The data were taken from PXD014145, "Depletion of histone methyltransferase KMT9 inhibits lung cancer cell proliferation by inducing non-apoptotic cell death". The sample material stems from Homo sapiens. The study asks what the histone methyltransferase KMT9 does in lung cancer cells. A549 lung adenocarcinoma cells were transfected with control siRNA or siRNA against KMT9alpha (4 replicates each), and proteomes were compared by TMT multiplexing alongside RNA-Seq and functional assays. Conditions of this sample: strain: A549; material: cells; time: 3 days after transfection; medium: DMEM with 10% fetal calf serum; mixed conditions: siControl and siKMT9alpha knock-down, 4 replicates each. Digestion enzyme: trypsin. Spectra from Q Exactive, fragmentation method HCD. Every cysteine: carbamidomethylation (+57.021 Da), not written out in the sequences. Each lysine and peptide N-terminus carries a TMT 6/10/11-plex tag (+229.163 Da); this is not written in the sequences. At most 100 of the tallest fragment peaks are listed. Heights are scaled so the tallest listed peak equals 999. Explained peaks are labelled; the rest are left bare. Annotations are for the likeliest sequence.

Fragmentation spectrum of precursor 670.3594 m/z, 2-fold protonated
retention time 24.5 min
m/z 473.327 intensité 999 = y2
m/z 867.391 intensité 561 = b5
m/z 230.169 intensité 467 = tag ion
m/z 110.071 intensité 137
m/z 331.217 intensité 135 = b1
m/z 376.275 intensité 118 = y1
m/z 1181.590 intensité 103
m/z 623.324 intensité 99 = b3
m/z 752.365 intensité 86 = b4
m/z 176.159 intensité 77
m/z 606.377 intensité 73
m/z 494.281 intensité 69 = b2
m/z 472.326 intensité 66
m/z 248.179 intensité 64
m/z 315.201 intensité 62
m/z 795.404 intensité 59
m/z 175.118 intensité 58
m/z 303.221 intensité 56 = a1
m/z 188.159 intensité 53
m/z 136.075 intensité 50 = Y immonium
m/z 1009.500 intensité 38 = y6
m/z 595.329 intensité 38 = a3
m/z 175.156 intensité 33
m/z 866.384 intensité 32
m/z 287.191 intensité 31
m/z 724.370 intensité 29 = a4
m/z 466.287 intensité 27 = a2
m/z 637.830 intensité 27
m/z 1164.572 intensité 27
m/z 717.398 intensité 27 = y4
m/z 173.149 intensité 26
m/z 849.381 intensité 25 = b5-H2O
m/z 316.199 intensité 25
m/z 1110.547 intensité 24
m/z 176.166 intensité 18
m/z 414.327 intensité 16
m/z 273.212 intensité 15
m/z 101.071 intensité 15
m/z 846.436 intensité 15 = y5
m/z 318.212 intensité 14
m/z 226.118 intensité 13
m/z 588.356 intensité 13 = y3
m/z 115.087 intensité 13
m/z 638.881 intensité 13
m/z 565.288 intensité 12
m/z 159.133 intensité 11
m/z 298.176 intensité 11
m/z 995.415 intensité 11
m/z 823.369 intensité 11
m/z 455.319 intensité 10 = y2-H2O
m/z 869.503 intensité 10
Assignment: TYEEDPK (very high)
Mods: only the fixed ones; Elemental formula: C54[13C]8H96N10[15N]2O20; Calculated mass: 1338.7073 Da; Mass error: -2.3 ppm; Source protein: ATP-dependent RNA helicase DHX29 (DHX29, Q7Z478); Measured neutral mass: 1338.704 Da